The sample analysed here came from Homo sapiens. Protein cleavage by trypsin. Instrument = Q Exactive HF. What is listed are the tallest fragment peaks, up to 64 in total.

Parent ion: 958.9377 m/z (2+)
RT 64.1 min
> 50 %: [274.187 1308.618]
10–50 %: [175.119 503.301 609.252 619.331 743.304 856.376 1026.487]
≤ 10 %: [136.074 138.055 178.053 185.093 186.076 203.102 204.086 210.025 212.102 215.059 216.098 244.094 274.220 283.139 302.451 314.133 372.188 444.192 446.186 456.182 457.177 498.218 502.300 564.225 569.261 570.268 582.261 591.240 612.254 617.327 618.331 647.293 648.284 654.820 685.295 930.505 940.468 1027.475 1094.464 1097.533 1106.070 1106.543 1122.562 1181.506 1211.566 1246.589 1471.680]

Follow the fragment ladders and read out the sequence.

The 2+ precursor ion, m/z 958.9377, has neutral mass 1915.861 Da.

From a start of water plus a proton (19.018), the y ions read from the C-terminal end:
y1 175.119: +156.101 = R
y3 498.218: +323.099 = a mass that would fit C(+57.02) + Y
y4 612.254: +114.036 = N
y5 743.304: +131.050 = M
y6 856.376: +113.072 = L/I
y8 1026.487: +170.111 = a mass that would fit A + V, or G + L/I
y9 1097.533: +71.046 = A
y10 1211.566: +114.033 = N
y11 1308.618: +97.052 = P
y12 1471.680: +163.062 = Y
Subtract the last y ion from the whole peptide (MH+): 445.19 = a gap that this step does not resolve

b ions in order from the N-terminus, measured from a proton (1.007):
b2 203.102: +202.095 = a mass that would fit A + M, or T + T
b4 446.186: +243.084 = a mass that would fit D + Q, or E + N, or G + W
b5 609.252: +163.066 = Y

These steps get as far as [202.095][243.084]YPNA[170.111]LMN[323.099]R, leaving the gaps open. L stands for leucine or isoleucine, which have the same mass.

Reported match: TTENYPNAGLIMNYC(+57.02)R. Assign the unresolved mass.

- TT: calculated 202.095, observed 202.095
- EN: calculated 243.086, observed 243.084
- GL: calculated 170.106, observed 170.111
- YC(+57.02): calculated 323.094, observed 323.099
The whole peptide comes to 1915.856 Da, against 1915.861 measured.

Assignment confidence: high
Fragment matches:
  1308.618 y11
  1026.487 y8
  175.119 y1
  856.376 y6
  743.304 y5
  609.252 b5
  654.820 y11++
  612.254 y4
  446.186 b4
  1097.533 y9
  185.093 b2-H2O
  314.133 b3-H2O
  1211.566 y10
  203.102 b2
  1471.680 y12
  212.102 internal-PN
  216.098 internal-EN-CO
  498.218 y3
  244.094 internal-EN
  283.139 internal-PNA
  136.074 immonium Y
  591.240 b5-H2O